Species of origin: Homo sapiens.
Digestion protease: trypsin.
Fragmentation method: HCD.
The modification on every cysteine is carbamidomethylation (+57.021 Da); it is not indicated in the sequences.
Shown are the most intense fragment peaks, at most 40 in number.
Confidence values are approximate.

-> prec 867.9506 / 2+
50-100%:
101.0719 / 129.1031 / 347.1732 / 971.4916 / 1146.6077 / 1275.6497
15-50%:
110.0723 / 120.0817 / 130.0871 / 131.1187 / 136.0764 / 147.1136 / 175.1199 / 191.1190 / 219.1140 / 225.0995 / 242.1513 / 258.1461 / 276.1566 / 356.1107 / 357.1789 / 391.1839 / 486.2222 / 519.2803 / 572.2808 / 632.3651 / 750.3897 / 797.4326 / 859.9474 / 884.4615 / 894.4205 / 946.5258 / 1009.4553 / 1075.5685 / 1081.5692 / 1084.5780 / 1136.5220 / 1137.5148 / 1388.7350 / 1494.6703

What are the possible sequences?
FAQLEAENSILKDEK
Posterior probability: 0.99

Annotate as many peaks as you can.
y1+	147.11
y2+	276.16
y3+	391.18
y4+	519.28
y5+	632.37
y8+	946.53
y9+	1075.57
y10+	1146.61
y11+	1275.65
y12+	1388.74
b2+	219.11
b3+	347.17
y1-H2O+	129.10
y1-NH3+	130.09
y2-H2O+	258.15
y13-NH3++	750.39
b5-NH3+	572.28
a2+	191.12
internal QL	242.15
imm Q	101.07
imm F	120.08

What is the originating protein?
A-kinase anchor protein 9 (AKAP9, Q99996), residues 770 to 784.